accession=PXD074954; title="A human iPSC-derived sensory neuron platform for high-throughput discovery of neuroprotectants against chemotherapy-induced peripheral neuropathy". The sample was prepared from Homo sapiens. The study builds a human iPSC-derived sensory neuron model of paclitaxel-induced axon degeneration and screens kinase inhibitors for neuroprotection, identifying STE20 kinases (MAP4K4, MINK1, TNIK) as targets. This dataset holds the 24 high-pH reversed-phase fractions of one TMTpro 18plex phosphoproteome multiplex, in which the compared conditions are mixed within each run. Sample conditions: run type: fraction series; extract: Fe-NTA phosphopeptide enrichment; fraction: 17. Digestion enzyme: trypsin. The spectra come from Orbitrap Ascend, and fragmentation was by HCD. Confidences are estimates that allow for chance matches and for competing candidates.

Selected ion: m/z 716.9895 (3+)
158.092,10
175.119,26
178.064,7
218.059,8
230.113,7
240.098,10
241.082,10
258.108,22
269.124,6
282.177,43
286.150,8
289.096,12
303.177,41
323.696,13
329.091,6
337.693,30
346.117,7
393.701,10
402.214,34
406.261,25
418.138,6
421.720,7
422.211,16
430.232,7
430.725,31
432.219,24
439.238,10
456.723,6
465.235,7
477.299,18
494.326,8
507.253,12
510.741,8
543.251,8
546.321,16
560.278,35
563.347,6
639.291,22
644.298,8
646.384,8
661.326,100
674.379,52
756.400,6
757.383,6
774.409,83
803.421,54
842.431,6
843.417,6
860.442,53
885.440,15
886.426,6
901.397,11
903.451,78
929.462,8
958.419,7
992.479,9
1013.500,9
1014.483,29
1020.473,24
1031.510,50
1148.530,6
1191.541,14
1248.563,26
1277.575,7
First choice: (tmtpro)-TAS(ph)QEGC(cam)QELTQEQR
P(correct): 99%
Modified residues: a TMTpro tag on the N-terminus, phosphorylation on S3 and carbamidomethylation on C7 | Chemical formula: C76[13C]7H139N24[15N]2O36PS | Calculated mass: 2147.9479 Da | Error: -0.6 ppm | Share of listed intensity explained: 74% | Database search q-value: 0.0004 | Protein match: Peroxisomal ATPase PEX1 (PEX1, O43933) | Residues: 1179-1193 | Taxon: Homo sapiens
What each peak is: 175.119 -> y1; 303.177 -> y2; 432.219 -> y3; 560.278 -> y4; 661.326 -> y5; 774.409 -> y6; 903.451 -> y7; 1031.510 -> y8; 1191.541 -> y9; 1248.563 -> y10; 406.261 -> b1; 477.299 -> b2; 644.298 -> b3; 901.397 -> b5; 958.419 -> b6; 158.092 -> y1-NH3; 286.150 -> y2-NH3; 543.251 -> y4-NH3; 756.400 -> y6-H2O; 757.383 -> y6-NH3; 885.440 -> y7-H2O; 886.426 -> y7-NH3; 1013.500 -> y8-H2O; 1014.483 -> y8-NH3; 507.253 -> y8-H2O²⁺; 546.321 -> b3-H3PO4; 674.379 -> b4-H3PO4; 803.421 -> b5-H3PO4; 860.442 -> b6-H3PO4; 1020.473 -> b7-H3PO4; 1148.530 -> b8-H3PO4; 1277.575 -> b9-H3PO4; 218.059 -> int(GC(cam)); 230.113 -> int(TQ); 240.098 -> int(QE-H2O); 258.108 -> int(QE); 289.096 -> int(C(cam)Q); 346.117 -> int(GC(cam)Q); 418.138 -> int(C(cam)QE)